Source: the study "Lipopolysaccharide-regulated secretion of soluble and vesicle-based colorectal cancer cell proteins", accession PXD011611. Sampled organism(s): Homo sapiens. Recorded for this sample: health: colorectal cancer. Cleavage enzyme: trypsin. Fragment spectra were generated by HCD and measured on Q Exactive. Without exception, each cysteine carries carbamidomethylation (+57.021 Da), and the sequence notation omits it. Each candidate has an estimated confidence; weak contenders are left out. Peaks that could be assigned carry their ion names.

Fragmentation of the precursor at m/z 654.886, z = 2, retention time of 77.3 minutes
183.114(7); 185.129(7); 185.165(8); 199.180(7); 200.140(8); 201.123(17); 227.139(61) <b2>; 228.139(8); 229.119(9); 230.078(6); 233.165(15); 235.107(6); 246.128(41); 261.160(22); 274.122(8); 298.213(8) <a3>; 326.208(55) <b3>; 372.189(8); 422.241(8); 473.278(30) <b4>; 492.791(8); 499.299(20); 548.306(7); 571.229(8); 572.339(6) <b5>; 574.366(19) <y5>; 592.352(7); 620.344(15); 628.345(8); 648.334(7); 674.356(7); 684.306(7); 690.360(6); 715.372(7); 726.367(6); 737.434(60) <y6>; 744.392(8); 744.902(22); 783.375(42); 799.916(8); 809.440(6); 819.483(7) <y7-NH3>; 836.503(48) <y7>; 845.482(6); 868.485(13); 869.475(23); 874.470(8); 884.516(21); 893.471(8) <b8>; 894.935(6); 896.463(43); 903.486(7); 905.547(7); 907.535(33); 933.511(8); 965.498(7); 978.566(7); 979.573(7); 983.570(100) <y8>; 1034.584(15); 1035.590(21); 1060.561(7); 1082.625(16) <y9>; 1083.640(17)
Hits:
1) [Acetyl]-ALVFVYGTLKR, 99%
Theoretical neutral mass: 1307.7602 Da | Explained intensity: 39% | From protein: Gamma-glutamylaminecyclotransferase (GGACT, Q9BVM4) | Protein positions: 2-12 | Neutral mass: 1307.757 Da | Order taken from the database: A1-L2, G7-T8, L9-R11